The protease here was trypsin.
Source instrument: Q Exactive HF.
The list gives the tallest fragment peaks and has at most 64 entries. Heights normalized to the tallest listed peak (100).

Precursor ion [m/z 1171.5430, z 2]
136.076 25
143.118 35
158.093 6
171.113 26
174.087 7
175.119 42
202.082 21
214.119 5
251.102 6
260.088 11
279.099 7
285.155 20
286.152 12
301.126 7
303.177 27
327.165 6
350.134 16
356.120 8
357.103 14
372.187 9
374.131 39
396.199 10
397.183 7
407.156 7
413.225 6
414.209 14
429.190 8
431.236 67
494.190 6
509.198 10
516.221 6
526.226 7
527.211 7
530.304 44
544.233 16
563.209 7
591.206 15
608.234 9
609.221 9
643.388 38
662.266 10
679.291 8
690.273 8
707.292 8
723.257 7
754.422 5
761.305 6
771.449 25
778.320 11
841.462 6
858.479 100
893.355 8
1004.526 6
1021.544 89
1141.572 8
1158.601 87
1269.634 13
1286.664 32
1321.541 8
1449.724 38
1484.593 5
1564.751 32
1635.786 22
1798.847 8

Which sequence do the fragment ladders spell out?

Precursor m/z 1171.5430, charge 2+, neutral mass 2341.071 Da.

The y series is read from the C-terminus and starts from water plus a proton (19.018):
y1 175.119: +156.101 = R
y2 303.177: +128.058 = Q
y3 431.236: +128.059 = Q
y4 530.304: +99.068 = V
y5 643.388: +113.084 = L/I
y6 771.449: +128.061 = Q
y7 858.479: +87.030 = S
y8 1021.544: +163.065 = Y
y9 1158.601: +137.057 = H
y10 1286.664: +128.063 = Q
y11 1449.724: +163.060 = Y
y12 1564.751: +115.027 = D
y13 1635.786: +71.035 = A
y14 1798.847: +163.061 = Y
Mass difference, last y ion to MH+: 543.23 = a stretch of undetermined residues

From the N-terminus, the b series, with one proton (1.007) as its origin:
b2 171.113: +170.106 = possibly A + V, or G + L/I (order not shown)
b3 285.155: +114.042 = N
b4 372.187: +87.032 = S
b6 544.233: +172.046 = possibly D + G (order not shown)
b? 893.355: +349.122 = a stretch of undetermined residues
b? 1321.541: +428.186 = a stretch of undetermined residues

These singly charged ions give only part of the sequence: (170.106 Da)NS(172.046 Da)YADYQHYSQLVQQR. Mass does not tell L from I, so L stands for either.

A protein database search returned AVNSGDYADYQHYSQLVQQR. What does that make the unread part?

The gap of 170.106 is AV, calculated 170.106.
The gap of 172.046 is GD, calculated 172.048.
Total: 2341.072 Da calculated, 2341.071 Da from the precursor.

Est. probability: 99%
Peak assignments:
* 858.479 = y7
* 1021.544 = y8
* 1158.601 = y9
* 431.236 = y3
* 530.304 = y4
* 175.119 = y1
* 374.131 = int. NSGD
* 1449.724 = y11
* 643.388 = y5
* 143.118 = a2
* 1286.664 = y10
* 1564.751 = y12
* 303.177 = y2
* 171.113 = b2
* 771.449 = y6
* 136.076 = imm(Y)
* 1635.786 = y13
* 202.082 = int. NS
* 285.155 = b3
* 544.233 = b6
* 350.134 = int. DYA
* 414.209 = y3-NH3
* 1269.634 = y10-NH3
* 286.152 = y2-NH3
* 260.088 = int. SGD
* 372.187 = b4
* 1798.847 = y14
* 1321.541 = b12
* 893.355 = b9
* 690.273 = b7-NH3
* 429.190 = int. YQH
* 1141.572 = y9-NH3
* 526.226 = b6-H2O
* 527.211 = b6-NH3
* 174.087 = int. NS-CO
* 279.099 = int. DY
* 407.156 = int. DYQ
* 158.093 = y1-NH3
* 761.305 = b8-NH3
* 516.221 = int. QHYS
* 251.102 = int. YS
* 413.225 = y3-H2O
* 214.119 = int. VN
* 754.422 = y6-NH3